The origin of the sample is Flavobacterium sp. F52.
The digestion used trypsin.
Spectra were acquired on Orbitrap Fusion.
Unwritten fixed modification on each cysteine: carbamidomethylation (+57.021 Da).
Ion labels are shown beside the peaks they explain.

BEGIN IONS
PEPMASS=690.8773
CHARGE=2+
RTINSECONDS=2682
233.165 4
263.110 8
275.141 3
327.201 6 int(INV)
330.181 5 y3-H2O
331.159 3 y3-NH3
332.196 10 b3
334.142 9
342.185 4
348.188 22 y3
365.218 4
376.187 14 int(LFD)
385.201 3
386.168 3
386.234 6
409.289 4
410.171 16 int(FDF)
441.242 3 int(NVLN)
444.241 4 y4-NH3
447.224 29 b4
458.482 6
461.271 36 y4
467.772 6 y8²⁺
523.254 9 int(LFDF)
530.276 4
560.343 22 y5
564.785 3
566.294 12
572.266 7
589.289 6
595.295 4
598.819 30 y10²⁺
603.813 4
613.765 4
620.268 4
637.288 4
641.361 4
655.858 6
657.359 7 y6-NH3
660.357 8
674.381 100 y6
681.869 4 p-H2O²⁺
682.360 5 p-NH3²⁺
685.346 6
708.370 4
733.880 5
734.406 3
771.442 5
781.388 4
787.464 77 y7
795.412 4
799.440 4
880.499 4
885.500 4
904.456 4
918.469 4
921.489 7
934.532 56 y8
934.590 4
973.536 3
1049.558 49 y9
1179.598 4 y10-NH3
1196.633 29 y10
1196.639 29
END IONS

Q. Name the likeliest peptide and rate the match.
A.
  ALFDFINVLNSK: secure, 99%

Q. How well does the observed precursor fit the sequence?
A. A theoretical m/z of 690.8797 puts the error at -3.5 ppm.